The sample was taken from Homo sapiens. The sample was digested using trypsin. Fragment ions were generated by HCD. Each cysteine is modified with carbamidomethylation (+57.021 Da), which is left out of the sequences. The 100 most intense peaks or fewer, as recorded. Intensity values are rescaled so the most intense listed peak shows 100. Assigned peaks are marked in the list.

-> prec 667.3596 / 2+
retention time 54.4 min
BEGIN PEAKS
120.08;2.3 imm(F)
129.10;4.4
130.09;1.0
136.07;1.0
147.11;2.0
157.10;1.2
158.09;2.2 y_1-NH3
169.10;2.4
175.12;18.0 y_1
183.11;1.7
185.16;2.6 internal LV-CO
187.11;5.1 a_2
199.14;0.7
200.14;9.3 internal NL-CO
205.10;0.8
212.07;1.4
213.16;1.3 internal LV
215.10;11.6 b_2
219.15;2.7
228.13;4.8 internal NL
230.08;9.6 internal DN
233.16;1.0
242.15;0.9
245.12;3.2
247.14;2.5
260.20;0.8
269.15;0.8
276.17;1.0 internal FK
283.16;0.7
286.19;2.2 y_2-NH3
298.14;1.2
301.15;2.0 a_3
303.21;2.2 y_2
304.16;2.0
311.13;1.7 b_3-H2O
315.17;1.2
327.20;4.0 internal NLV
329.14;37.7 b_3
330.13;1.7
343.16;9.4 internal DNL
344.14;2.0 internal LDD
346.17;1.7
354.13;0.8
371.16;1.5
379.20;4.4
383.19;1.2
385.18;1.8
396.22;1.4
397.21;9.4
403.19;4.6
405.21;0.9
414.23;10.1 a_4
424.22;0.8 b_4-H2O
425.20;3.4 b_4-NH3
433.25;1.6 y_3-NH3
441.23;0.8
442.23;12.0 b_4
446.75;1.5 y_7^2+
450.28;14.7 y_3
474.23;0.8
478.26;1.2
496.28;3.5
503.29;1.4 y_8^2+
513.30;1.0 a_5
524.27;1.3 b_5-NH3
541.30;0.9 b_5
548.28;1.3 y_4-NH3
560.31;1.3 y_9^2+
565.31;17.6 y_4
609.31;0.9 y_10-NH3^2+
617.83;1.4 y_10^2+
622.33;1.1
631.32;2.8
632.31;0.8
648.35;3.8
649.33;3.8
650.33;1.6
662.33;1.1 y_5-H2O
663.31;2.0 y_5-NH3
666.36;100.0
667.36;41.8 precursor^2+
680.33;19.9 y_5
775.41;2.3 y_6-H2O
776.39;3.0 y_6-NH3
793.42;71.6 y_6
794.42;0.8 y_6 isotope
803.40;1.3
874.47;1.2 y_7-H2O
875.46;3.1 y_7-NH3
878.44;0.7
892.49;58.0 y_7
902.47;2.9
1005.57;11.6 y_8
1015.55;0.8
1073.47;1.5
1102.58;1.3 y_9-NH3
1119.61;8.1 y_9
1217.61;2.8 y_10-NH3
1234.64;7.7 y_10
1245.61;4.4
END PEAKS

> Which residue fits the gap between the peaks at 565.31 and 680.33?
Delta = 115.02; match: aspartate (D) (residue mass 115.03).

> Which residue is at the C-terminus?
Arginine, i.e. R.

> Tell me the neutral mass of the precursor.
The neutral mass is 1332.705 Da, from (m/z − 1.00728) × 2.

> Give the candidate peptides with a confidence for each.
* VDNLVLDDFKR [very strong]

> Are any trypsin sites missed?
The chain stayed uncut after K10, which makes 1.

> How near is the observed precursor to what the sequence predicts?
Taking 667.3592 as the calculated m/z, the error equals +0.7 ppm.

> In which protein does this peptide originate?
Zinc finger protein castor homolog 1 (CASZ1, Q86V15), residues 1484 to 1494.